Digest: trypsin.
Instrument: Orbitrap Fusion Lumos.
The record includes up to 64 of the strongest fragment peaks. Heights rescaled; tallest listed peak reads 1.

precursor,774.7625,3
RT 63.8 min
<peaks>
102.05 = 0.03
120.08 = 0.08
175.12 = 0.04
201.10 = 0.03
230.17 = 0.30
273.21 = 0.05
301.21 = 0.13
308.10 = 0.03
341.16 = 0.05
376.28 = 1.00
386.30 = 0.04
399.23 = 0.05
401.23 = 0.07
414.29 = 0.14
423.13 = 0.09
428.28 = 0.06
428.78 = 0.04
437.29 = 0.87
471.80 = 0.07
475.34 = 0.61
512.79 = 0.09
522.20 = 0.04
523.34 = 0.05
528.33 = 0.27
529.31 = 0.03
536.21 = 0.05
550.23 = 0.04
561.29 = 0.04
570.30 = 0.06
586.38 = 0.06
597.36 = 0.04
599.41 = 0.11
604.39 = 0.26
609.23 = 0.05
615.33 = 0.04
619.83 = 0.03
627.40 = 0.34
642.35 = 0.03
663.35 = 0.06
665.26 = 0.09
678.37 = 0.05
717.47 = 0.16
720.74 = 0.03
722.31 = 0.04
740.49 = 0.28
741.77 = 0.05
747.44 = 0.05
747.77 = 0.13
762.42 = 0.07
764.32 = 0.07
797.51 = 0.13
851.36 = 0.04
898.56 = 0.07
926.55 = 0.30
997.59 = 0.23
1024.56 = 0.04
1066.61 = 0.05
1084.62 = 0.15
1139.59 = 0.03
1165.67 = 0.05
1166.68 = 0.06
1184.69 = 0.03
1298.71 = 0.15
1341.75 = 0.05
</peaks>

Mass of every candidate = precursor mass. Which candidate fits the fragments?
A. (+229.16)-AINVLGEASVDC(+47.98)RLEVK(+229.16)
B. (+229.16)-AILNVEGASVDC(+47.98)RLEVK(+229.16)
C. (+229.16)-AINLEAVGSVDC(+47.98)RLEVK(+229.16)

Selected: A, (+229.16)-AINVLGEASVDC(+47.98)RLEVK(+229.16). b and y ions matched: 21 for A, 18 for B and 17 for C.

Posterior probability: 0.85
Peak assignments: y1 376.28; y2 475.34; y3 604.39; y4 717.47; y5(2+) 437.29; y6 1024.56; y6(2+) 512.79; y7 1139.59; y7(2+) 570.30; y8(2+) 619.83; y9(2+) 663.35; b1 301.21; b2 414.29; b3 528.33; b4 627.40; b5 740.49; b6 797.51; b7 926.55; b8 997.59; b9 1084.62; b11 1298.71; y3-18 586.38; y5-18(2+) 428.28; y5-17(2+) 428.78; y7-18(2+) 561.29; b9-18 1066.61; b10-18 1165.67; a1 273.21; a2 386.30; a4 599.41; a7 898.56; int C(+47.98)R 308.10; int RLE 399.23; int DC(+47.98)R 423.13; int VDC(+47.98)R 522.20; int DC(+47.98)RL 536.21; int C(+47.98)RLE 550.23; imm E 102.05; cleaved tag 230.17; b10-18 iso1 1166.68